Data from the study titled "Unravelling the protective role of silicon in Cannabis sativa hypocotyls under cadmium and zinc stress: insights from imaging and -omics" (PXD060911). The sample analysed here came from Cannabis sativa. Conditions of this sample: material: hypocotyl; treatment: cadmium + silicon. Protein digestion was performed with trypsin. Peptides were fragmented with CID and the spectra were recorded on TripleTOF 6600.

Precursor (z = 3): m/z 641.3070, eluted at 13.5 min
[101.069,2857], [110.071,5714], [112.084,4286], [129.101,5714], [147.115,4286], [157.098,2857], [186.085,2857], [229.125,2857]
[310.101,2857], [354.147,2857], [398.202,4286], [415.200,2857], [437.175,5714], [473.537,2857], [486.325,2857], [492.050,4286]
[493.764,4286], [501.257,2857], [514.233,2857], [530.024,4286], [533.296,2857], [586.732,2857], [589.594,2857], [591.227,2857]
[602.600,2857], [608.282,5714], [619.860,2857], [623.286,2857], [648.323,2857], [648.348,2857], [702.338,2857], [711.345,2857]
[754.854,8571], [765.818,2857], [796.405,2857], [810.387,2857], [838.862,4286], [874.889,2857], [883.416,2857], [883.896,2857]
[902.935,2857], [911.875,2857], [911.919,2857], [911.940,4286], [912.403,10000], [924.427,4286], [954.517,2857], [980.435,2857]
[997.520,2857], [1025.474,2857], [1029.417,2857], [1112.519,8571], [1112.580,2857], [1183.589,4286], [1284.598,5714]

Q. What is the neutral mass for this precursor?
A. 1920.899 Da. Working: subtract the proton mass 1.00728 from the m/z, then multiply by 3.

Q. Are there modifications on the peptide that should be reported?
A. Negative.

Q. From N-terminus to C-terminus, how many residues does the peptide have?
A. Residue count: 17.

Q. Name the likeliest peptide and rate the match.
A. VGQESHTASTEFDRTEK [99%]

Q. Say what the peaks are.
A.
| m/z | ion |
|---|---|
| 754.85 | y(13) 2+ |
| 1112.52 | y(9) |
| 110.07 | imm H |
| 129.10 | a(2) |
| 608.28 | y(16) 3+ |
| 1284.60 | y(11) |
| 147.12 | y(1) |
| 398.20 | y(6) 2+ |
| 924.43 | y(7) |
| 157.10 | b(2) |
| 533.30 | y(4) |
| 648.32 | y(5) |
| 702.34 | y(12)-H2O 2+ |
| 711.35 | y(12) 2+ |
| 810.39 | b(8) |
| 874.89 | y(15)-NH3 2+ |
| 883.42 | y(15) 2+ |
| 911.92 | y(16) 2+ |
| 980.44 | b(10)-H2O |
| 1025.47 | y(8) |